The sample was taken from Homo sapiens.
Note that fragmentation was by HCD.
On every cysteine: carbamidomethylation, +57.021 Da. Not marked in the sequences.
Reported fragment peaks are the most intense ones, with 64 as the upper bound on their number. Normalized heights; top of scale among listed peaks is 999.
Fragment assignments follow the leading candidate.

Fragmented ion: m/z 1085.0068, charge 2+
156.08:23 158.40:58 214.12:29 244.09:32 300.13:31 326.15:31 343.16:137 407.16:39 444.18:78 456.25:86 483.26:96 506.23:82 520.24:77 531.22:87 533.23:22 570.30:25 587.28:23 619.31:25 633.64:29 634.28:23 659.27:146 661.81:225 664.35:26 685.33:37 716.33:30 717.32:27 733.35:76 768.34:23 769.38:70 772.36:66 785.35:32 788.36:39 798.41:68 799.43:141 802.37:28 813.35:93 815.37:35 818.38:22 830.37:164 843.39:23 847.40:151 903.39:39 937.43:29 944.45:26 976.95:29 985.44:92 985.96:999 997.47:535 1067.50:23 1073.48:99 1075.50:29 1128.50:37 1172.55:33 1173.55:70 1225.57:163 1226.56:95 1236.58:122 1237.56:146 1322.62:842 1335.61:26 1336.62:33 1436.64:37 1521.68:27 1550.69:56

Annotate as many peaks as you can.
{"y(1) +H": 156.08, "y(3) +SG": 300.13, "y(5) +GS": 444.18, "y(6) +S": 531.22, "y(8) +GA": 659.27, "y(9) +L": 772.36, "y(10) +A": 843.39, "y(12) +PG": 997.47, "y(13) +M": 1128.50, "y(14) +P": 1225.57, "y(15) +P": 1322.62, "y(15)^2": 661.81, "y(16) +N": 1436.64, "y(17) +N": 1550.69, "b(2) +VN": 214.12, "b(3) +E": 343.16, "b(4) +Y": 506.23, "b(5) +L": 619.31, "b(6) +N": 733.35, "b(7) +N": 847.40, "b(8) +P": 944.45, "b(10) +PM": 1172.55, "b(6)-NH3": 716.33, "b(7)-NH3": 830.37, "internal NE": 244.09, "internal PPM": 326.15, "internal NEY": 407.16, "internal NEYL": 520.24}

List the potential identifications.
VNEYLNNPPMPGALGASGSSGH
ID confidence: 99%

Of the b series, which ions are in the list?
b2, b3, b4, b5, b6, b7, b8 and b10.

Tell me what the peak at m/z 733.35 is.
m/z 733.35: b(6), the first 6 residues (VNEYLN), charge 1+.